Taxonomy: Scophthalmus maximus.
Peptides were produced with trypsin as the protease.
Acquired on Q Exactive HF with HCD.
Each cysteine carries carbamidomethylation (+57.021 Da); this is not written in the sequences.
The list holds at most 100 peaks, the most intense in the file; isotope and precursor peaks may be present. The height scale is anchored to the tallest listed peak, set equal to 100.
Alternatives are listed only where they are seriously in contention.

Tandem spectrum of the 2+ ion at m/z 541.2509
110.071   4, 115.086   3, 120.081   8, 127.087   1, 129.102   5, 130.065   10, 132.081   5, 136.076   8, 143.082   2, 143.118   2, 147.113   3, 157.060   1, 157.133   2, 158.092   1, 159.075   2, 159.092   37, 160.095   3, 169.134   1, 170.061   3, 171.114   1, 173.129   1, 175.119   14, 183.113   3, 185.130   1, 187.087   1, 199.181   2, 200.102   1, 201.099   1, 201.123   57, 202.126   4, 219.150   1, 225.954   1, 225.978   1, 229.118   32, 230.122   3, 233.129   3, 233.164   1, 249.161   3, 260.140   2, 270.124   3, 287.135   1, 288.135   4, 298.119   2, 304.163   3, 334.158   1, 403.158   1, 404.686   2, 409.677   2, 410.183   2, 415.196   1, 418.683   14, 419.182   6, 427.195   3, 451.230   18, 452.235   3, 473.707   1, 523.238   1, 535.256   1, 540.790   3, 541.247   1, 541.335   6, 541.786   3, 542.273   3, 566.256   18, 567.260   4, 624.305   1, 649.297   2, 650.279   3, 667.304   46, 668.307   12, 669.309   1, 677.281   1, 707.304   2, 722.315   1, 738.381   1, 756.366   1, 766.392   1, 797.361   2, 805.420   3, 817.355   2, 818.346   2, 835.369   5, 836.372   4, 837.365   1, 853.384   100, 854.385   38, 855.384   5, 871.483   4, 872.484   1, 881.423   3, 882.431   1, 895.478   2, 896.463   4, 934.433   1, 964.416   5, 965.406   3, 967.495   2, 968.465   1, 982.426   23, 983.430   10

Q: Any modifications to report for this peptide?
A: None.

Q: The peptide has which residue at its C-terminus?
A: Arginine [R].

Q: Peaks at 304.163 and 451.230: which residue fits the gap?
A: The residue mass of phenylalanine (F) is 147.068, which matches the gap of 147.067.

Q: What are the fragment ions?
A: 120.081: immonium F, 158.092: y1-NH3, 159.092: immonium W, 160.095: immonium W isotope, 175.119: y1, 201.123: a2, 202.126: a2 isotope, 229.118: b2, 230.122: b2 isotope, 260.140: internal WT-CO, 270.124: internal WT-H2O, 287.135: y2-NH3, 288.135: internal WT, 304.163: y2, 334.158: y5++, 403.158: internal WTD, 415.196: b3, 418.683: y6-NH3++, 419.182: y6-NH3++ isotope, 427.195: y6++, 451.230: y3, 452.235: y3 isotope, 541.247: precursor++, 566.256: y4, 567.260: y4 isotope, 649.297: y5-H2O, 650.279: y5-NH3, 667.304: y5, 668.307: y5 isotope, 669.309: y5 2nd isotope, 835.369: y6-H2O, 836.372: y6-H2O isotope, 853.384: y6, 854.385: y6 isotope, 855.384: y6 2nd isotope, 964.416: y7-H2O, 965.406: y7-NH3, 982.426: y7, 983.430: y7 isotope

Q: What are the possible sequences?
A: VEWTDFER - 99%

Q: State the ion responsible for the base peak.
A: The signal at m/z 853.384 corresponds to y6, namely the last 6 residues (WTDFER), charge 1+.

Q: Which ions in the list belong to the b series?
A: b2 and b3.

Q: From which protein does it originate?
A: Hemoglobin beta embryonic-1.1 (LOC118289418, A0A8D3EEW9), residues 2 to 9 (shared; other genes: 4).

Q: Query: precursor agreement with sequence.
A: The calculated m/z is 541.2511, so the error is -0.3 ppm.